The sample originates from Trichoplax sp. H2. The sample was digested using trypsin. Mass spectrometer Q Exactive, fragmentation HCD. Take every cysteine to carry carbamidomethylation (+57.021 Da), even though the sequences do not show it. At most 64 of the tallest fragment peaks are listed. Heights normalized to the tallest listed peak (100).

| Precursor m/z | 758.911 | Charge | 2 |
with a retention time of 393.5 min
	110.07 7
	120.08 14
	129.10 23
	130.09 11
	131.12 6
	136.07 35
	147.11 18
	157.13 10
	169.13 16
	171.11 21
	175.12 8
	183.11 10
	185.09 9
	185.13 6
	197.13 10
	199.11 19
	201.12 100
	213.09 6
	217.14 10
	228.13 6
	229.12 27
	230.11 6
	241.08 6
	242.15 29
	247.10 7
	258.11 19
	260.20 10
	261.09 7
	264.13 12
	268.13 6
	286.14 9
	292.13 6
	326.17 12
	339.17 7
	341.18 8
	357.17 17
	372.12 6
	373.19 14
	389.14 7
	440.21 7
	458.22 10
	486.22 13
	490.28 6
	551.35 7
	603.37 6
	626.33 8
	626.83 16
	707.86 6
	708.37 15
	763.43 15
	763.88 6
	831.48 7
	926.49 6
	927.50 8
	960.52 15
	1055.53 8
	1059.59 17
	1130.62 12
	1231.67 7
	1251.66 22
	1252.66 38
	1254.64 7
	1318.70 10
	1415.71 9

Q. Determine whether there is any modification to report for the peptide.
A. No modifications to list.

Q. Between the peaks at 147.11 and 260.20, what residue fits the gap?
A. The gap amounts to 113.09; the matching residue is leucine or isoleucine (L/I) at residue mass 113.08.

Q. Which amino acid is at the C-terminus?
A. K (lysine).

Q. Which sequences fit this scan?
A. TPSTAVEEVIETLK, 0.99

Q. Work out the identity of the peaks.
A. 147.11 y1 | 260.20 y2 | 490.28 y4 | 603.37 y5 | 831.48 y7 | 960.52 y8 | 1059.59 y9 | 1130.62 y10 | 1231.67 y11 | 1318.70 y12 | 199.11 b2 | 286.14 b3 | 458.22 b5 | 129.10 y1-H2O | 130.09 y1-NH3 | 268.13 b3-H2O | 440.21 b5-H2O | 171.11 a2 | 357.17 int. PSTA

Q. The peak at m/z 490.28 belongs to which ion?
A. m/z 490.28 is identified as y4, representing the last 4 residues (ETLK), charge 1+.

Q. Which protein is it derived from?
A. ADP-ribosylation/Crystallin J1 (TRIADDRAFT_61158, B3SA73, Trichoplax adhaerens), residues 88 to 101.

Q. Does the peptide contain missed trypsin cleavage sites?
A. No, none.

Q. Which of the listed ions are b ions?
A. b2, b3 and b5.